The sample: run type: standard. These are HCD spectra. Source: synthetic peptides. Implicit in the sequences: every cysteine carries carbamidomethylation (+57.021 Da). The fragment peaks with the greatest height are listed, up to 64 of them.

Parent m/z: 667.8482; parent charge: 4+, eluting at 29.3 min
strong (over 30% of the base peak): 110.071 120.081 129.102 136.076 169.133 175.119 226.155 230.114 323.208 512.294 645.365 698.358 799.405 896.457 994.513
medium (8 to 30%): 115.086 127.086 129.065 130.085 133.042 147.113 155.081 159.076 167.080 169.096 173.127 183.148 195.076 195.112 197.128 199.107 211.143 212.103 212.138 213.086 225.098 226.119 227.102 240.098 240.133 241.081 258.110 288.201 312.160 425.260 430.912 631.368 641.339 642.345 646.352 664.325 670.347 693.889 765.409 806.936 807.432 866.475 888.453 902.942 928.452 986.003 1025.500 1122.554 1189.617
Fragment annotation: y1 +R (175.119), y2 +L (288.201), y3 +H (425.260), y4 +S (512.294), y5 +E (641.339), y6 +G (698.358), y7 +T (799.405), y8 +E (928.452), y9 +P (1025.500), y10 +P (1122.554), y16^2+ (896.457), y18^2+ +PV (994.513), b2 +QE (258.110), b18^2+ (986.003), b2-H2O (240.098), b2-NH3 (241.081), b6-NH3 (664.325), b14-NH3^2+ (765.409), a2 (230.114), internal PPK (323.208), Imm-H (110.071)
Potential peptides:
1. QEPPKTPVSSLRPEPPETGESHLR (high)
Mods: none
Chemical formula: C115H186N34O39
Mass error: +0.8 ppm
Matched intensity: 42%
Bond coverage: 13 of 23
Precursor neutral mass: 2667.364 Da
Order taken from the database: Q1-E2, P3-T6, P7-V8, S9-E14